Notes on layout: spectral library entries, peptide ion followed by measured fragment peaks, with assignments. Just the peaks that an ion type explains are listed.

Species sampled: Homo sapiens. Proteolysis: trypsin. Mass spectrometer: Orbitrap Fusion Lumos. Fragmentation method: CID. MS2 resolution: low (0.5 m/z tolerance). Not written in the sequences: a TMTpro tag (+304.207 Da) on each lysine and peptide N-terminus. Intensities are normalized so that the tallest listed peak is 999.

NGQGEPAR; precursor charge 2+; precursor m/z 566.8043
175.11  76 <y1>
326.09  170 <y3-NH3>
343.08  601 <y3>
391.22  33 <a1>
419.17  84 <b1>
420.12  27 <b1 isotope>
476.09  39 <b2>
529.05  67 <y5>
557.94  979 <prec-H2O 2+>
604.04  108 <b3>
657.06  27 <y6>
661.25  43 <b4>
714.14  94 <y7>
773.22  22 <b5-NH3>
790.27  999 <b5>
791.40  28 <b5 isotope>
958.21  118 <b7>
959.29  39 <b7 isotope>
ID confidence: confident